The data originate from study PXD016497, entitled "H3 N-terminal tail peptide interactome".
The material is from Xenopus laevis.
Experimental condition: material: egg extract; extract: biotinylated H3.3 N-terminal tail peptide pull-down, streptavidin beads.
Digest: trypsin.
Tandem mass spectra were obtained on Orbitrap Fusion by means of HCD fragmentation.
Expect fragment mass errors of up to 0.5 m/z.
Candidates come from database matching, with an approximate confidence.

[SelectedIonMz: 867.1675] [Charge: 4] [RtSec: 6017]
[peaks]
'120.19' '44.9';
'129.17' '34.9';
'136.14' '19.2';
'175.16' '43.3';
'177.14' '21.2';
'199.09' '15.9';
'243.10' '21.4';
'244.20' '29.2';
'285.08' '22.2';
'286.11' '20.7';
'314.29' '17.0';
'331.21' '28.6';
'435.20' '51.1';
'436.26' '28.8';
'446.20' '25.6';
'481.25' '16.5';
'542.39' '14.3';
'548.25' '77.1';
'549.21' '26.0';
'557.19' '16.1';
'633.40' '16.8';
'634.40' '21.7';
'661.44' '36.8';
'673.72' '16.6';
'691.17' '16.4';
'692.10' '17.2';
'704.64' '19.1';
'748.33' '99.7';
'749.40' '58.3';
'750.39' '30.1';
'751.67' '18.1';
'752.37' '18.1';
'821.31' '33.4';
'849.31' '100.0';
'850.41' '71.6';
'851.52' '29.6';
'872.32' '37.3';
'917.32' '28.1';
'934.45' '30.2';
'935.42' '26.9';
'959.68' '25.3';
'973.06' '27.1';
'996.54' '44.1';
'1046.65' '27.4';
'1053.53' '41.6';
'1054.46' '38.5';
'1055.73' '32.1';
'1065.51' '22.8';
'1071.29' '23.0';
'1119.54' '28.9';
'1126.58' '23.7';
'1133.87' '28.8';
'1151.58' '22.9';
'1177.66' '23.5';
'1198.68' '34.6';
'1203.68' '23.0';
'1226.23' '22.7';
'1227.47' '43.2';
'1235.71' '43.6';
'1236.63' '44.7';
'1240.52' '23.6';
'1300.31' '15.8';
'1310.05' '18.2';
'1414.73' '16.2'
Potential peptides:
* KMADQCSGLQGFLVFHSFGGGTGSGFTSLLMER, 0.99
Formula: C152H233N41O46S3
Mass error: +2.7 ppm
Matched intensity: 44%
Cleavages seen: 14 of 32
Measured neutral mass: 3464.641 Da
Order taken from the database: K1-A3, Q5-G8, Q10-G11, F12-G20, G21-S24, M31-E32
Fragment assignments:
m/z 120.19: immonium F
m/z 175.16: y1
m/z 243.10: b2-NH3
m/z 331.21: b3
m/z 435.20: y3
m/z 446.20: b4
m/z 548.25: y4
m/z 549.21: y4 13C
m/z 557.19: b5-NH3
m/z 661.44: y5
m/z 704.64: b20^3+
m/z 748.33: y6
m/z 749.40: y6 13C
m/z 821.31: b8
m/z 849.31: y7
m/z 934.45: b9
m/z 996.54: y8
m/z 1053.53: y9
m/z 1119.54: b11
m/z 1235.71: b25^2+
m/z 1300.31: b26-H2O^2+